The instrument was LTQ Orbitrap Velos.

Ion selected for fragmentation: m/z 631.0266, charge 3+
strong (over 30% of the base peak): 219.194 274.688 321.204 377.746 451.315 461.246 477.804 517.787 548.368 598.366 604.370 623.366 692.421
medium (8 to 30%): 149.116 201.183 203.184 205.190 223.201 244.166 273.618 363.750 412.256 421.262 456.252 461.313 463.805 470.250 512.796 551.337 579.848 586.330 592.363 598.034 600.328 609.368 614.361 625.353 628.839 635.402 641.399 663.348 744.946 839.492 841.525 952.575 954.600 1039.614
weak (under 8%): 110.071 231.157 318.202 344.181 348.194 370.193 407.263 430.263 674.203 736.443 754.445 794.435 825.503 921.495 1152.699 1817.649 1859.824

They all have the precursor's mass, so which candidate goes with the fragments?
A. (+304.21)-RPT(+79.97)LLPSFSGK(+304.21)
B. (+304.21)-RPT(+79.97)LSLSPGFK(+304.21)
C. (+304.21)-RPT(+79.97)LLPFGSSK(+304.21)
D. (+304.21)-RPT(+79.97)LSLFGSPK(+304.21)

D - (+304.21)-RPT(+79.97)LSLFGSPK(+304.21). Count the b and y ions that match: 6 for A, 10 for B, 6 for C and 16 for D.

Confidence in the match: 99%
Labelled peaks: 231.157 b1 2+, 274.688 y2 2+, 318.202 y3 2+, 321.204 b3-H3PO4 2+, 348.194 int. SLF, 370.193 b3 2+, 377.746 b4-H3PO4 2+, 421.262 b5-H3PO4 2+, 451.315 y1, 461.246 b5-H2O 2+, 461.313 b1, 470.250 b5 2+, 477.804 b6-H3PO4 2+, 517.787 b6-H2O 2+, 548.368 y2, 551.337 b7-H3PO4 2+, 579.848 b8-H3PO4 2+, 598.366 prec-H3PO4 3+, 600.328 b7 2+, 623.366 b9-H3PO4 2+, 625.353 prec-NH3 3+, 628.839 b8 2+, 635.402 y3, 641.399 b3-H3PO4, 663.348 b9-H2O 2+, 692.421 y4, 839.492 y5, 841.525 b5-H3PO4, 921.495 b5-H2O, 952.575 y6, 954.600 b6-H3PO4, 1039.614 y7, 1152.699 y8